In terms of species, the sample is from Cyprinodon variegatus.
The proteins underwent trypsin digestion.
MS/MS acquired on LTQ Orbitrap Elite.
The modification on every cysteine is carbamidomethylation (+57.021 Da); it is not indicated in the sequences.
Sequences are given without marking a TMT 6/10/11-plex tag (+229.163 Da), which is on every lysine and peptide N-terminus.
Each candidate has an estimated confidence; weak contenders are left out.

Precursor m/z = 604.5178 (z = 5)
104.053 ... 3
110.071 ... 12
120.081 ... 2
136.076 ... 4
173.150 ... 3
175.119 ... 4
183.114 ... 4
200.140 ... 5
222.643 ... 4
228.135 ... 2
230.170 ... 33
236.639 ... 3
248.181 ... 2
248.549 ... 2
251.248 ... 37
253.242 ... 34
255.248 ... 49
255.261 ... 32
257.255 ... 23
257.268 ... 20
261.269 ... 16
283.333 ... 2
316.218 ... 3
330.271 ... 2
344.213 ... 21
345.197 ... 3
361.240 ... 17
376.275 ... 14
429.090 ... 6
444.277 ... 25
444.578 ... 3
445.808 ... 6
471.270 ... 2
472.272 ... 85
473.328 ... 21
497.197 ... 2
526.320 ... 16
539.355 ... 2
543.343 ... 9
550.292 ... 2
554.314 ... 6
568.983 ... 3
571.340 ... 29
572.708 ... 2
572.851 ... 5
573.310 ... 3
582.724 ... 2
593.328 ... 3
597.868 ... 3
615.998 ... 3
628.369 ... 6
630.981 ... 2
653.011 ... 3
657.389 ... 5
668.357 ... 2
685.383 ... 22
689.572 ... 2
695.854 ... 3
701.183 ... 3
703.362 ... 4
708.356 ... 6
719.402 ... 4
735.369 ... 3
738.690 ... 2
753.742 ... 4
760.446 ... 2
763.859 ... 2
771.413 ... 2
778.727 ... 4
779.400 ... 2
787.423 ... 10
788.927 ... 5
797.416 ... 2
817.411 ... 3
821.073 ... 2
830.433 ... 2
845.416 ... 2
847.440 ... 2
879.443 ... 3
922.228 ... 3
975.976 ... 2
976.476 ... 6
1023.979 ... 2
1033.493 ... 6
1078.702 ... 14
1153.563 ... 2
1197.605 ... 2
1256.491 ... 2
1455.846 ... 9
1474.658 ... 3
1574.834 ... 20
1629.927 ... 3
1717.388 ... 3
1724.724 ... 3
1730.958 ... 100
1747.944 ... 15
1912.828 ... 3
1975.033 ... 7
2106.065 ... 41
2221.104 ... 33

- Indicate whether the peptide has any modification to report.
  Modifications to report: none.

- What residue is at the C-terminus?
  K = lysine.

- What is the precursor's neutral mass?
  3017.553 Da; that is (m/z − 1.00728) times 5.

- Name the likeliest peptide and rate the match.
  GGQVNLDMEDHRDEDFTKPK [almost certain, 99%]

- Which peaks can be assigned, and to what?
  y1 376.28, y2 473.33, y5 1078.70, y8++ 719.40, y10 1730.96, y11+++ 616.00, y12 1975.03, y13 2106.07, y14 2221.10, y15+++ 778.73, b2 344.21, b3 472.27, b4 571.34, b5 685.38, b4-NH3 554.31, b5-NH3 668.36, a2 316.22, a3 444.28, a4 543.34, a5 657.39, QV-CO internal 200.14, QV internal 228.14, imm. M 104.05, imm. H 110.07, imm. F 120.08, tag ion 230.17

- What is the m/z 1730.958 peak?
  You are looking at y10 at m/z 1730.958, which corresponds to the last 10 residues (HRDEDFTKPK), charge 1+.

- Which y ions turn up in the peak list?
  y1, y2, y5, y8, y10, y11, y12, y13, y14 and y15.

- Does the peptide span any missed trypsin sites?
  The chain stayed uncut after R12, which makes 1.